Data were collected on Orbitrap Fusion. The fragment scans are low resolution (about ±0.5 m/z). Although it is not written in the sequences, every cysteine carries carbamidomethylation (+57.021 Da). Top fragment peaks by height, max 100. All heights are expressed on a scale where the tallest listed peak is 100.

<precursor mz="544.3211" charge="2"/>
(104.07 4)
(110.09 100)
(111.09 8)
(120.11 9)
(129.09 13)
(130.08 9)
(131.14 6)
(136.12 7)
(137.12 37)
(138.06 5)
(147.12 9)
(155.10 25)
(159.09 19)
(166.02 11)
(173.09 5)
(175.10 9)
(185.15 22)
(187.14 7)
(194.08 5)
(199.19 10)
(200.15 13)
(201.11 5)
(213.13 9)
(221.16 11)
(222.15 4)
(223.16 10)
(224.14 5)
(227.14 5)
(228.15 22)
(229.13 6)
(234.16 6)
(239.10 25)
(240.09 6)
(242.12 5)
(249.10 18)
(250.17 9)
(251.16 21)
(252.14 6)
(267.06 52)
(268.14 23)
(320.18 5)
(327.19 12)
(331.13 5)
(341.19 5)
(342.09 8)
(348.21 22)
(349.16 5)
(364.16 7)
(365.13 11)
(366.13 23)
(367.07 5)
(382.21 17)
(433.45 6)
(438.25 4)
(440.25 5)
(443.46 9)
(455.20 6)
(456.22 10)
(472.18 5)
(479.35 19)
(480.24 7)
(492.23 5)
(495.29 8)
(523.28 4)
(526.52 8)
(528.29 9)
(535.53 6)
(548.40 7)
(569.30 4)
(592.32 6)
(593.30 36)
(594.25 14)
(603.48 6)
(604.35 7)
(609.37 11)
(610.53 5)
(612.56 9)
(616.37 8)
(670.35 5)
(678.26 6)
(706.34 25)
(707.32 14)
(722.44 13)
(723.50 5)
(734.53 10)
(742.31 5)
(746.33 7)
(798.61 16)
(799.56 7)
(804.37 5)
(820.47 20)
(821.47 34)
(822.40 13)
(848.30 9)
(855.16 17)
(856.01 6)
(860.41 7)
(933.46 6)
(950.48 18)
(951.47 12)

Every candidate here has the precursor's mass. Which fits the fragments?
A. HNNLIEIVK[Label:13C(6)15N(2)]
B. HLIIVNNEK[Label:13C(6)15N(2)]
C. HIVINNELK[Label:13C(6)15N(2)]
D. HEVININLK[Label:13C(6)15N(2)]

Pick D, HEVININLK[Label:13C(6)15N(2)]. Match counts for b and y ions: 12 for A, 7 for B, 6 for C and 16 for D.

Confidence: firm
Assignments: 137.12: y1-H2O+; 155.10: y1+; 239.10: a2+; 249.10: b2-H2O+; 251.16: y2-NH3+; 267.06: b2+; 268.14: y2+; 348.21: b3-H2O+; 364.16: y3-H2O+; 366.13: b3+; 367.07: b3+ isotope; 382.21: y3+; 479.35: b4+; 480.24: b4+ isotope; 495.29: y4+; 592.32: y5-NH3+; 593.30: b5+; 594.25: b5+ isotope; 609.37: y5+; 610.53: y5+ isotope; 706.34: b6+; 707.32: b6+ isotope; 722.44: y6+; 723.50: y6+ isotope; 820.47: b7+; 821.47: y7+; 822.40: y7+ isotope; 950.48: y8+; 951.47: y8+ isotope